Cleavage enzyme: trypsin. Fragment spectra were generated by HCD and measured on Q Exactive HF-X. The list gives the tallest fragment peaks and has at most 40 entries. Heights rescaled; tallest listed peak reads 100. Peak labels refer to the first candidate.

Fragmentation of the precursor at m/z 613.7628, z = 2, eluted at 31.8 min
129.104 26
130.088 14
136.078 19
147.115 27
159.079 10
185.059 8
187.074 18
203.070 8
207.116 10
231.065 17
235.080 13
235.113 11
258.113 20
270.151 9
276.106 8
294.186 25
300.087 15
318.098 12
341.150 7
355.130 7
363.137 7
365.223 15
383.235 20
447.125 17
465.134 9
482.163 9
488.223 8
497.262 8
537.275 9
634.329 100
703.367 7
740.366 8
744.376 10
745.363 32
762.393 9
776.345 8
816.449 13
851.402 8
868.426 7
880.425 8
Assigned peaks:
147.115,y1 +K
294.186,y2 +F
365.223,y3 +A
537.275,y5 +GD
634.329,y6 +P
762.393,y7 +Q
231.065,b2 +DD
318.098,b3 +S
465.134,b4 +M(+15.99)
129.104,y1-H2O
130.088,y1-NH3
744.376,y7-H2O
745.363,y7-NH3
300.087,b3-H2O
447.125,b4-H2O
203.070,a2
159.079,int(DA-CO)
187.074,int(DA)
235.080,int(SM(+15.99))
276.106,int(M(+15.99)Q)
341.150,int(PGDA)
363.137,int(SM(+15.99)Q)
488.223,int(PGDAF)
Candidates, best first:
  DDSM(+15.99)QPGDAFK [near certain, 99%]
Elemental formula: C50H75N13O21S; Error: +15.4 ppm; Order not shown by the fragments: G7-D8